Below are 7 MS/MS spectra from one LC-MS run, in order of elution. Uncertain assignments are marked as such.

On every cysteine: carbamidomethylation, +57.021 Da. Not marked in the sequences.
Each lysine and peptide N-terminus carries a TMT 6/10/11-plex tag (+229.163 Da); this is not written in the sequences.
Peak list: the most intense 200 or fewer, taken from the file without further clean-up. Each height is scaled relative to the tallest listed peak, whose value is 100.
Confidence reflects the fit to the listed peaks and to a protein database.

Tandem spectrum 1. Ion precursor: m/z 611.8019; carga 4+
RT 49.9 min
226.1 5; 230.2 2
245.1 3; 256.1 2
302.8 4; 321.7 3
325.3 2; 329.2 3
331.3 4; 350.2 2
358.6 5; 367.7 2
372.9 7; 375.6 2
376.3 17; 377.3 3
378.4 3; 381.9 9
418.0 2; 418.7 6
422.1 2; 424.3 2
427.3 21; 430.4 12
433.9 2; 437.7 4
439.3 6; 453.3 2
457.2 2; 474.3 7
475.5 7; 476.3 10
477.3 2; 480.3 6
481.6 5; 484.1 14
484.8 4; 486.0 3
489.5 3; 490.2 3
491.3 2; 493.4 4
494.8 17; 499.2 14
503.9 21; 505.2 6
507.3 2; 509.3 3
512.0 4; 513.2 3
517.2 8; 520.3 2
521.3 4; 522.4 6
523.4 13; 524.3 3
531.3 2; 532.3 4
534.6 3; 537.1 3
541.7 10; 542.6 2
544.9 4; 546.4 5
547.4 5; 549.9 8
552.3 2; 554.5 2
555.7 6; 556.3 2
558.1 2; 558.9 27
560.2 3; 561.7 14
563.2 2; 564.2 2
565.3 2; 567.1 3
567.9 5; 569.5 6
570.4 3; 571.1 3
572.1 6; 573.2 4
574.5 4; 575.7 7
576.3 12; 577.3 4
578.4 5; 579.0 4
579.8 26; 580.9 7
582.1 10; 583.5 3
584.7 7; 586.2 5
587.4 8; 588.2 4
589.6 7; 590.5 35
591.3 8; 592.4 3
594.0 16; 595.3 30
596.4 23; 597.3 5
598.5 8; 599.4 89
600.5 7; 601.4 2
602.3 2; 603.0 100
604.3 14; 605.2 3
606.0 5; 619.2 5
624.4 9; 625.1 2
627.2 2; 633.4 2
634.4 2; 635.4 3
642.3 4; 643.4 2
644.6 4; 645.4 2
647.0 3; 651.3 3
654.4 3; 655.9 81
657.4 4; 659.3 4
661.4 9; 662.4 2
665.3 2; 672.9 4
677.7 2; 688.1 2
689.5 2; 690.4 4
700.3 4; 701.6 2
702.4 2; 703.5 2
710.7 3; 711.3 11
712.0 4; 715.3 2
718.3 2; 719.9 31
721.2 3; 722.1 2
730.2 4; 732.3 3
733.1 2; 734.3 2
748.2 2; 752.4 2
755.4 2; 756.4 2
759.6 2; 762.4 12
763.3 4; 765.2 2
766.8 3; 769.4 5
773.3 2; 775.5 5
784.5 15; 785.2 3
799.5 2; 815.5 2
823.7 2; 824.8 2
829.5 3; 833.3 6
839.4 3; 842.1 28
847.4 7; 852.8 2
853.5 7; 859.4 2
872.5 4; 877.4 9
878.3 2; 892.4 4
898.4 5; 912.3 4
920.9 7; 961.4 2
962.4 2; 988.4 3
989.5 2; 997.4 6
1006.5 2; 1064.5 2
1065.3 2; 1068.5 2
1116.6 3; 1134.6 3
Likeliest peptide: VFQGTDEQLN[Deamidated]DLYHNHQR
Certainty: likely, 80%
Could also be: VFQGTDEQLNDLYHN[Deamidated]HQR [long shot, 10%]; VFQGTDEQLNDLYHNHQ[Deamidated]R [long shot, 5%]
The peaks do not settle the modification site.
Species: Homo sapiens
Measured neutral mass: 2443.178 Da
Matched peaks (best match): y8++ at 541.7, y9++ at 599.4, y10++ at 655.9, y11++ at 719.9, y12++ at 784.5, y12+++ at 523.4, y13++ at 842.1, y13+++ at 561.7, y14+++ at 595.3, b1+ at 329.2, b2+ at 476.3, b3+ at 604.3, b4+ at 661.4, b5+ at 762.4, b5++ at 381.9, b7++ at 503.9, b8+ at 1134.6, b9++ at 624.4, y9-H2O++ at 590.5, b3-NH3+ at 587.4, a3+ at 576.3, b6+ or b13++ at 877.4, b2+ M+1 at 477.3, b3-NH3+ M+1 at 588.2, b3+ M+1 at 605.2, b4+ M+1 at 662.4, b5+ M+1 at 763.3

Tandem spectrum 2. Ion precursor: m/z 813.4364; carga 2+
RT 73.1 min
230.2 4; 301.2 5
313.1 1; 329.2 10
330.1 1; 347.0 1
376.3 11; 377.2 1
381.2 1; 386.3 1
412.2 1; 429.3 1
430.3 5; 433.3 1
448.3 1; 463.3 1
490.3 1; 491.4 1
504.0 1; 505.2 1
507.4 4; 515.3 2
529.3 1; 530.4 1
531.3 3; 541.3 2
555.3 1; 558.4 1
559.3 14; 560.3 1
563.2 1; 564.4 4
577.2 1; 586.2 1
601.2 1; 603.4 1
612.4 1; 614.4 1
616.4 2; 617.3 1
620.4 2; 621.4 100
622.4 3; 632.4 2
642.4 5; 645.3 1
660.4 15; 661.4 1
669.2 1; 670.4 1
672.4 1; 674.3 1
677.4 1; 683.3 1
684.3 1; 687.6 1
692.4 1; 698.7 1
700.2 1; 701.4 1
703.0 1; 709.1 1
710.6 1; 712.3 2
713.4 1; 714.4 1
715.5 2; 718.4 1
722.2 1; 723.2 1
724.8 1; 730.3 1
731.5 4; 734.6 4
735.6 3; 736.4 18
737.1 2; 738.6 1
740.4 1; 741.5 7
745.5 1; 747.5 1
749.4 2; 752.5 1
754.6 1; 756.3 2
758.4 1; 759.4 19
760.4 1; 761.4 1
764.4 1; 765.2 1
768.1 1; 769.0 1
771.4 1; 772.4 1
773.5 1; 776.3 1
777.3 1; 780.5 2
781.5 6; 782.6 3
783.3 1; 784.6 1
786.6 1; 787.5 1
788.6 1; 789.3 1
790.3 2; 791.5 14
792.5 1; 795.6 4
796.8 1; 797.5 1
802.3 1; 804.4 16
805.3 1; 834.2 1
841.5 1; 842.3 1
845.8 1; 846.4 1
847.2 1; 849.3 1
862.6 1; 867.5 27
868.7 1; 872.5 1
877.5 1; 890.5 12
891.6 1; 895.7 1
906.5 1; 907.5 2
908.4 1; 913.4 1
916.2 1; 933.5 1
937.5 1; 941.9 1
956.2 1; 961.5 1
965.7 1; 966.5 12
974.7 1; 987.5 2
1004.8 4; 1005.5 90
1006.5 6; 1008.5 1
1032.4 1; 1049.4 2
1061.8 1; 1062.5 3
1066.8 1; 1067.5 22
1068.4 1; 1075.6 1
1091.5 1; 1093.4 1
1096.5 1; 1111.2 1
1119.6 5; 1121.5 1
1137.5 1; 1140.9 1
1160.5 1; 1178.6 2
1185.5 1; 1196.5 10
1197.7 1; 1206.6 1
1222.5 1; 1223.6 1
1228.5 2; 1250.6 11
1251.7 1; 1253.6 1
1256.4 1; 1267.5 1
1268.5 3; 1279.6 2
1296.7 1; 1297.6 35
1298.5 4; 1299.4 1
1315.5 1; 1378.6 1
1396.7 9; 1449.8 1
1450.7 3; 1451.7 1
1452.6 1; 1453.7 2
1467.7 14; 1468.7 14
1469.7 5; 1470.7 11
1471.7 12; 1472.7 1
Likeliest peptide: VTETVMN[Deamidated]GGMK
Certainty: near certain, 99%
Bond coverage: 10 of 10
Species: Homo sapiens
Measured neutral mass: 1624.858 Da
Matched peaks: y1+ at 376.3, y2+ at 507.4, y3+ at 564.4, y4+ at 621.4, y5+ at 736.4, y6+ at 867.5, y7+ at 966.5, y8+ at 1067.5, y9+ at 1196.5, y10+ at 1297.6, b1+ at 329.2, b2+ at 430.3, b3+ at 559.3, b4+ at 660.4, b5+ at 759.4, b6+ at 890.5, b7+ at 1005.5, b8+ at 1062.5, b9+ at 1119.6, b10+ at 1250.6, b4-H2O+ at 642.4, b5-H2O+ at 741.5, b7-H2O+ at 987.5, a1+ at 301.2, a3+ at 531.3, a5+ at 731.5, p-H2O++ at 804.4, y1+ M+1 at 377.2, b3+ M+1 at 560.3, y4+ M+1 at 622.4, b4+ M+1 at 661.4, b5+ M+1 at 760.4, b6+ M+1 at 891.6, b7+ M+1 at 1006.5, y8+ M+1 at 1068.4, y9+ M+1 at 1197.7, b10+ M+1 at 1251.7, y10+ M+1 at 1298.5

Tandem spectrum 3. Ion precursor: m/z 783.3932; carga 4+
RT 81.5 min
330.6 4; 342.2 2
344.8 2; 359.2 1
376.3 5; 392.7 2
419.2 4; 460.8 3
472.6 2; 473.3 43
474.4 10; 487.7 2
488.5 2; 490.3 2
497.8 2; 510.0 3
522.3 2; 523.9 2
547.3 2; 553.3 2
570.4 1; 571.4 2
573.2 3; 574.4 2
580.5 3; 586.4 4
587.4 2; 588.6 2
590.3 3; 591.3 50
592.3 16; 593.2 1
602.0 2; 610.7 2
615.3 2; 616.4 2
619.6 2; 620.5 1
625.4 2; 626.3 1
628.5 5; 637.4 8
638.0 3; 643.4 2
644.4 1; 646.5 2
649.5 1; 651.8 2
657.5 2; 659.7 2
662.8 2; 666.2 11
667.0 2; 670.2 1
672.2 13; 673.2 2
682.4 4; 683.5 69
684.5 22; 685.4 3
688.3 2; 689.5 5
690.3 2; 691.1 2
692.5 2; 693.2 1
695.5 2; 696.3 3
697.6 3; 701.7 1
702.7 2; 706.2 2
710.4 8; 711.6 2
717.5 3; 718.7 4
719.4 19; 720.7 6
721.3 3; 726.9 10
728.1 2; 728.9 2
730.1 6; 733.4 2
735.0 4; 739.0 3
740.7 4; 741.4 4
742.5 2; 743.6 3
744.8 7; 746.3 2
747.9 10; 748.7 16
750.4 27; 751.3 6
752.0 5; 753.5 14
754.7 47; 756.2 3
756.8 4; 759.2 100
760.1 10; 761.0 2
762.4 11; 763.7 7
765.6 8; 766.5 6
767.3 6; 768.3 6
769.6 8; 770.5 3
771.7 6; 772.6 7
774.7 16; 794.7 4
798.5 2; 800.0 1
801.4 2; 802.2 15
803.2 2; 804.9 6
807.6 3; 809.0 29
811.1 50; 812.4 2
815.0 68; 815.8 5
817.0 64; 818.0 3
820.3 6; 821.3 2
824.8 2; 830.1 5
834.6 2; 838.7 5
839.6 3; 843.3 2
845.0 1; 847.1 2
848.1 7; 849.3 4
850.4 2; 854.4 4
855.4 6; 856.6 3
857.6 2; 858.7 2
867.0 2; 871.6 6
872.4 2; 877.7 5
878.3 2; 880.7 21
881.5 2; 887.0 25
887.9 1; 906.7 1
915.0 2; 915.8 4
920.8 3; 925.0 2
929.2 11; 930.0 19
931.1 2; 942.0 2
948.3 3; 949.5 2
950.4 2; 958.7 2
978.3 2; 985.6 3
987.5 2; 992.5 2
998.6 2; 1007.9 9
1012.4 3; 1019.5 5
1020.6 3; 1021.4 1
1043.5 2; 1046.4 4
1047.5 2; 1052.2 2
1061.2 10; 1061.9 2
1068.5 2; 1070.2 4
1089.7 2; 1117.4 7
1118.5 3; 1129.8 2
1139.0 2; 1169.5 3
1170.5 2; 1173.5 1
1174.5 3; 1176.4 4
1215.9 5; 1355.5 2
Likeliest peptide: EYS[Phospho]PPYAPSHQQYPPSHATPLPK
Certainty: near certain, 99%
Bond coverage: 7 of 22
Species: Homo sapiens
Measured neutral mass: 3129.544 Da
Matched peaks: y1+ at 376.3, y2+ at 473.3, y3+ at 586.4, y4+ at 683.5, y16++ at 1007.9, y20+++ at 815.0, b6+ at 1046.4, b7+ at 1117.4, b19+++ at 817.0, b21+++ at 887.0, b3-H3PO4+ at 591.3, b7-H3PO4+ at 1019.5, b11-H3PO4++ at 735.0, b13-H3PO4++ at 880.7, b16-H2O++ at 1061.2, b17-H3PO4+++ at 726.9, b14-H3PO4++ or b13++ at 929.2, p-H3PO4++++ at 759.2, y2+ M+1 at 474.4, b3-H3PO4+ M+1 at 592.3, y4+ M+1 at 684.5, b7-H3PO4+ M+1 at 1020.6, b6+ M+1 at 1047.5, b7+ M+1 at 1118.5

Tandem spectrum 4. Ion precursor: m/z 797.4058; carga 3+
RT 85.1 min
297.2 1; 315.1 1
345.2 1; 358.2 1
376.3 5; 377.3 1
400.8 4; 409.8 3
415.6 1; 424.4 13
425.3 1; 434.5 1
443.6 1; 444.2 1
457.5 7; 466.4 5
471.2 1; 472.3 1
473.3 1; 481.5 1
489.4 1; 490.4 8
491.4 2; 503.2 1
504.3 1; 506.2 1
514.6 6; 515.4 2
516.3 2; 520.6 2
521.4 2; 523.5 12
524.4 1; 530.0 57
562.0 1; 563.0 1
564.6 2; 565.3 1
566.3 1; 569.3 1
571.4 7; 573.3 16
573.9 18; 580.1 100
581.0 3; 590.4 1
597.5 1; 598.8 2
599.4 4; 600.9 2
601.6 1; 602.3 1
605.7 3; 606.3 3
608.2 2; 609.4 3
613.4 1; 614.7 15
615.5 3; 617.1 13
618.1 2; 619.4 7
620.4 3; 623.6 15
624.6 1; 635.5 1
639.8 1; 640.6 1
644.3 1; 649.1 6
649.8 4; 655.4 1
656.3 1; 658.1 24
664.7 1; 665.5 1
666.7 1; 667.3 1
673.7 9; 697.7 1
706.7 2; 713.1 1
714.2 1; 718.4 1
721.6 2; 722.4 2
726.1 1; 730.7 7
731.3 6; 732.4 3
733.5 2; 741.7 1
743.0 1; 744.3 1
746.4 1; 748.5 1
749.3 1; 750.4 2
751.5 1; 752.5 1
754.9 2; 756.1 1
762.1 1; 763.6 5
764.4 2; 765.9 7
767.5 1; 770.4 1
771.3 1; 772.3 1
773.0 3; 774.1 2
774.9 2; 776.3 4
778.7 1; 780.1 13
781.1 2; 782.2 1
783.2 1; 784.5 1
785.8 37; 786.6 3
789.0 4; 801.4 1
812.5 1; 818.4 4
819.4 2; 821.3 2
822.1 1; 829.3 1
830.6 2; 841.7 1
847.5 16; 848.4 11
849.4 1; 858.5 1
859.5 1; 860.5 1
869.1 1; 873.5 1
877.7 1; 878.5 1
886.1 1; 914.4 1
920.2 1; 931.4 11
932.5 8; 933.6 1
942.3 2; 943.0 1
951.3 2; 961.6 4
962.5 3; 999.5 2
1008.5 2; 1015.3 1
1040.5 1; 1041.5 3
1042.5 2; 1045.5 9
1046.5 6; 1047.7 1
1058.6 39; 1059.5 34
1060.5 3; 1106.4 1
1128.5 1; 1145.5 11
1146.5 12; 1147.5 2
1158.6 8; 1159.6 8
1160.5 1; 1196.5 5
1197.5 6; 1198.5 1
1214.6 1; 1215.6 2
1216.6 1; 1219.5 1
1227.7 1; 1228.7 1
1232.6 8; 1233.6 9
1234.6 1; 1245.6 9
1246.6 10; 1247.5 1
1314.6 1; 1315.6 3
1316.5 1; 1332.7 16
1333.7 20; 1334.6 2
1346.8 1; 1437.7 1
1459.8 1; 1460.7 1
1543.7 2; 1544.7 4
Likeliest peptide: N[Deamidated]GNTNSLNLSSPNPMENK
Certainty: likely, 70%
Could also be: NGN[Deamidated]TNSLNLSSPNPMENK [long shot, 15%]; NGNTN[Deamidated]SLNLSSPNPMENK [long shot, 5%]
The peaks do not settle the modification site.
Species: Homo sapiens
Measured neutral mass: 2389.196 Da
Matched peaks (best match): y1+ at 376.3, y2+ at 490.4, y3+ at 619.4, y4+ at 750.4, y5+ at 847.5, y5++ at 424.4, y6+ at 961.6, y7+ at 1058.6, y7++ at 530.0, y8+ at 1145.5, y8++ at 573.3, y9+ at 1232.6, y9++ at 617.1, y10++ at 673.7, y13++ at 830.6, b5+ at 731.3, b6+ at 818.4, b7+ at 931.4, b8+ at 1045.5, b8++ at 523.5, b9+ at 1158.6, b9++ at 580.1, b10+ at 1245.6, b10++ at 623.6, b11+ at 1332.7, b13+ at 1543.7, y7-NH3+ at 1041.5, y9-NH3+ at 1215.6, b11-NH3+ at 1315.6, y1+ M+1 at 377.3, y2+ M+1 at 491.4, y3+ M+1 at 620.4, y4+ M+1 at 751.5, b6+ M+1 at 819.4, y5+ M+1 at 848.4, b7+ M+1 at 932.5, y6+ M+1 at 962.5, y7-NH3+ M+1 at 1042.5, b8+ M+1 at 1046.5, y9-NH3+ M+1 at 1216.6, b11-NH3+ M+1 at 1316.5

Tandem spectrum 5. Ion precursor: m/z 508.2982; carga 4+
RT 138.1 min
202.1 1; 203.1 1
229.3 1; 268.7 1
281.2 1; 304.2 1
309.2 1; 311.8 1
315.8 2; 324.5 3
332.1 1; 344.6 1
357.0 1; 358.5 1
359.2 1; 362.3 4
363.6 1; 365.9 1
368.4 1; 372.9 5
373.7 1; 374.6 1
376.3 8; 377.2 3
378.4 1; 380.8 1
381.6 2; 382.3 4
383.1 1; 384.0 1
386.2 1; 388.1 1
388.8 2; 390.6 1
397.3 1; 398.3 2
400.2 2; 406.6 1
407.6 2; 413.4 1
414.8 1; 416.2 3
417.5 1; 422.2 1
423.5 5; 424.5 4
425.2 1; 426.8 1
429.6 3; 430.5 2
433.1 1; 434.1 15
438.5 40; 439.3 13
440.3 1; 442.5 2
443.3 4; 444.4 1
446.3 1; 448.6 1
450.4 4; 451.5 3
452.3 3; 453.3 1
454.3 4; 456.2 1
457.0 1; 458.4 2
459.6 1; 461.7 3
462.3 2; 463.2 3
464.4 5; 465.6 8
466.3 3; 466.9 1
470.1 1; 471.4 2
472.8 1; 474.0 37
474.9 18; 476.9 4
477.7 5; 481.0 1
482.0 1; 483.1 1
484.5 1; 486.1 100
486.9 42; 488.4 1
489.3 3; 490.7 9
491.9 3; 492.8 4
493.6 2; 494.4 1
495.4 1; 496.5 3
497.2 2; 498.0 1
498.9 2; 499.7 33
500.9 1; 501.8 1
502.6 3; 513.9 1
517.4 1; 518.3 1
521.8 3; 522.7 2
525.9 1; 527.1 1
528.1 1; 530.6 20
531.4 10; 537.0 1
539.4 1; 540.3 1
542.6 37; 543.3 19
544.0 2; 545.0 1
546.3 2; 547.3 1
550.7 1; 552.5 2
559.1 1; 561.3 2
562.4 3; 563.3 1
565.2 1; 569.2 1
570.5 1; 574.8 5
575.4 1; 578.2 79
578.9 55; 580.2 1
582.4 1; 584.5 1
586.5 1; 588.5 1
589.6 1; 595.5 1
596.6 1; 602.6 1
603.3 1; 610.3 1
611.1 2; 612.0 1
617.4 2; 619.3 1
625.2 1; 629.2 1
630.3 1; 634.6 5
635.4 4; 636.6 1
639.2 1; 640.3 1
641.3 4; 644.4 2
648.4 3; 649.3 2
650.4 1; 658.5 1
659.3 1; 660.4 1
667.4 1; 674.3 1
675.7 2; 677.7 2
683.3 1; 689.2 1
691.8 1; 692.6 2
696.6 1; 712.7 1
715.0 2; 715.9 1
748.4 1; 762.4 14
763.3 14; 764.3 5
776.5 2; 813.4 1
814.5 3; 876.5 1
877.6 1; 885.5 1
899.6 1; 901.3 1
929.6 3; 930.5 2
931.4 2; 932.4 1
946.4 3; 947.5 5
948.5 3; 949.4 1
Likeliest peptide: FPSSNLAIPNHFVK selected as M+1
Certainty: near certain, 98%
Bond coverage: 7 of 13
Species: Homo sapiens
Measured neutral mass: 2029.164 Da (M+1 peak)
Matched peaks: y1+ at 376.3, y6++ at 486.1, y7++ at 542.6, y8++ at 578.2, b3+ at 561.3, b5+ at 762.4, b7+ at 946.4, b8++ at 530.6, b9++ at 578.9, b3-H2O+ at 543.3, b7++ or b2+ at 474.0

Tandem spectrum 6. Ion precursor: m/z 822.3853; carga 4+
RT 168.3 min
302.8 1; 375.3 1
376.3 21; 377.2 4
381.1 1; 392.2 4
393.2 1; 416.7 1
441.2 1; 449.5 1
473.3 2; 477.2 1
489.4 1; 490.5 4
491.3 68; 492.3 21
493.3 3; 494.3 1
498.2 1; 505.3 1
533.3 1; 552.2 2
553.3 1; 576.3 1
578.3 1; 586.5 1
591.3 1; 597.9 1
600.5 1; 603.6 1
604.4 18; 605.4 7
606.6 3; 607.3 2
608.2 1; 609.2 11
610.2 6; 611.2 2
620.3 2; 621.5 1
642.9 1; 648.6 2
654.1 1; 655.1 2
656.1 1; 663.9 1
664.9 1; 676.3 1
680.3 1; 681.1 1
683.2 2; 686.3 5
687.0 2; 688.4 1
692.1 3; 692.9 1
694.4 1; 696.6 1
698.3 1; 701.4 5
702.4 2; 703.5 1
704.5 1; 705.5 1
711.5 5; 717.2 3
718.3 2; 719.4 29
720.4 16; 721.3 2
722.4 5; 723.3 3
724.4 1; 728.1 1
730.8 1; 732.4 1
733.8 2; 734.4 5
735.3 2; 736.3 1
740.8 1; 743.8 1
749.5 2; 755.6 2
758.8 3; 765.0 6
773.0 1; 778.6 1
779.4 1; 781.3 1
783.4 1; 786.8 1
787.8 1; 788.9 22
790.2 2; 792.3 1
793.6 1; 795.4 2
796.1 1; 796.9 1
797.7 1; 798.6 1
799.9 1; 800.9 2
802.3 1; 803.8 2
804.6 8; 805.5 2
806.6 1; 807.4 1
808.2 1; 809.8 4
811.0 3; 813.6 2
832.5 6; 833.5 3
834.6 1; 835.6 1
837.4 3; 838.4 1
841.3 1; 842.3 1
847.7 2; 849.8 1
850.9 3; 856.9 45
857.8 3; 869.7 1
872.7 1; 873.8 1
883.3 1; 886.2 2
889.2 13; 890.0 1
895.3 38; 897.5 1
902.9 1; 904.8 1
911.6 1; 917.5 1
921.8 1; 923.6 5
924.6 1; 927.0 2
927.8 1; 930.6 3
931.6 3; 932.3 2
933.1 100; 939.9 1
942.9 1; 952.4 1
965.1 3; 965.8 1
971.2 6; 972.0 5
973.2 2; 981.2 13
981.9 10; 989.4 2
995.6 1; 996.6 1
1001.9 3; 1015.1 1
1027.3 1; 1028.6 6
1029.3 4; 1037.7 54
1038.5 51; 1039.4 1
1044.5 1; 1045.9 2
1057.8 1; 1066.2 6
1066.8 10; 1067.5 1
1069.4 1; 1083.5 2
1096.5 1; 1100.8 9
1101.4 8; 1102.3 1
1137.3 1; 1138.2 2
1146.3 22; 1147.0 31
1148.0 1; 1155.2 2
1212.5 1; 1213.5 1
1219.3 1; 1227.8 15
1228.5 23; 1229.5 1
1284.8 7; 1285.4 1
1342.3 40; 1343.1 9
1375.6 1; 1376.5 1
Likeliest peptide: QFDNYGEEFTM[Oxidation]HDTIGCYLDIDK selected as M+1
Certainty: near certain, 98%
Bond coverage: 12 of 22
Species: Homo sapiens
Measured neutral mass: 3285.512 Da (M+1 peak)
Matched peaks: y1+ at 376.3, y2+ at 491.3, y3+ at 604.4, y4+ at 719.4, y5+ at 832.5, b3+ at 620.3, b4+ at 734.4, b11++ at 804.6, b13++ at 930.6, b14++ at 981.2, b16++ at 1066.2, b17++ at 1146.3, b18++ at 1227.8, y4-H2O+ at 701.4, y15++ or b15++ at 1037.7, y1+ M+1 at 377.2, y2+ M+1 at 492.3, y3+ M+1 at 605.4, y4+ M+1 at 720.4, b4+ M+1 at 735.3, y5+ M+1 at 833.5

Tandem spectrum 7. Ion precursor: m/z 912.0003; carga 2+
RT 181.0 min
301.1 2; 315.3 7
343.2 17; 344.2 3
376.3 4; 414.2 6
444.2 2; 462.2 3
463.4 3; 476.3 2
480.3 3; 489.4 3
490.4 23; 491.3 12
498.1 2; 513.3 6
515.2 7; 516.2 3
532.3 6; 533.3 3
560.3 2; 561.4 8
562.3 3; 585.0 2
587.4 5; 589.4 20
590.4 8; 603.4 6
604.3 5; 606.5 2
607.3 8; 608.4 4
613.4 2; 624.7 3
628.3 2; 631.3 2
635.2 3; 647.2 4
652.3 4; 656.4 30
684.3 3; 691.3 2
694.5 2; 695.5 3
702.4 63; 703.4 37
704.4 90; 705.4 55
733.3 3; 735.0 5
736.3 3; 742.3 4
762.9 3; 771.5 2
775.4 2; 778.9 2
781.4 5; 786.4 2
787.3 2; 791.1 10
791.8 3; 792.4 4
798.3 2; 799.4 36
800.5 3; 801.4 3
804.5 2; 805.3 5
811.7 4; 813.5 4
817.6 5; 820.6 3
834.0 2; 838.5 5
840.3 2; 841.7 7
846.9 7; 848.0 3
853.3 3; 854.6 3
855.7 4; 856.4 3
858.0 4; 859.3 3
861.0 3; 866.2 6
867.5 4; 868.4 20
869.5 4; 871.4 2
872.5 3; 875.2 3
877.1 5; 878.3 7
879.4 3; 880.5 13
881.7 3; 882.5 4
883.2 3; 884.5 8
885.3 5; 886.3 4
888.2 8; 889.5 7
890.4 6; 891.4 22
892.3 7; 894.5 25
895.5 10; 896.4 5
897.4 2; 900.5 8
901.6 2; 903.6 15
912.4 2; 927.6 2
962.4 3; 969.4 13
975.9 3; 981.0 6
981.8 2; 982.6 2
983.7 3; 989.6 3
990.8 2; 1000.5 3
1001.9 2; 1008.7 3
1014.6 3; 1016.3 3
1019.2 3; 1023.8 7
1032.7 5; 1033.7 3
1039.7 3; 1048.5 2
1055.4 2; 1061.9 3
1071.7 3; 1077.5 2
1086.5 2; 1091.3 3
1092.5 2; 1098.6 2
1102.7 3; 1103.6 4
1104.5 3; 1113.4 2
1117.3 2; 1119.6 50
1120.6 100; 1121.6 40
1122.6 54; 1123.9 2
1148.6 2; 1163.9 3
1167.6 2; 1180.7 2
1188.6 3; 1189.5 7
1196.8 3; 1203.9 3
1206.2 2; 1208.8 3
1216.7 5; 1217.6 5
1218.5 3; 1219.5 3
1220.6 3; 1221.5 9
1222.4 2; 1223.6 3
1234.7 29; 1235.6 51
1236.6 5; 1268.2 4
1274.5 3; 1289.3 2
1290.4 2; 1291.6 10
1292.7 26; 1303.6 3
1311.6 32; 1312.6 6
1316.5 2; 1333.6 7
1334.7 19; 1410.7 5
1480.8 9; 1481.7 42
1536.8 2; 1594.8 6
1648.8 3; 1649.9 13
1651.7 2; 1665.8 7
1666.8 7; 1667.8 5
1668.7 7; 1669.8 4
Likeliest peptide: IFVN[Deamidated]SNTDVAPFLR
Certainty: near certain, 98%
Bond coverage: 8 of 13
Species: Homo sapiens
Measured neutral mass: 1821.986 Da
Matched peaks: y4+ at 532.3, y5+ at 603.4, y6+ at 702.4, y10+ at 1119.6, y11+ at 1234.7, y13+ at 1480.8, b1+ at 343.2, b2+ at 490.4, b3+ at 589.4, b4+ at 704.4, b9+ at 1220.6, b10+ at 1291.6, b13+ at 1648.8, y8-H2O+ at 900.5, y9-H2O+ at 1014.6, a1+ at 315.3, a3+ at 561.4, b3+ M+1 at 590.4, y6+ M+1 at 703.4, y8-H2O+ M+1 at 901.6

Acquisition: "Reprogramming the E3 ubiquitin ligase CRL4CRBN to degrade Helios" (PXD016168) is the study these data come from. Source species: Homo sapiens. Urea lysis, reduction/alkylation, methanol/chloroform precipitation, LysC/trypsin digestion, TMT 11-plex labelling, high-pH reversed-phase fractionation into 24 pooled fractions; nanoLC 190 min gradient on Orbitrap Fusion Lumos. Sample conditions: run type: fraction series; strain: Jurkat; material: cells; health: T-cell acute lymphoblastic leukemia cell line; time: 4 hours; tmt channels: vehicle (DMSO) x3, ALV1 1 µM, ALV2 1 µM; fraction: 2. The protein sample was treated with trypsin for digestion. Acquired on Orbitrap Fusion Lumos with CID. Fragment m/z values are accurate only to about 0.5.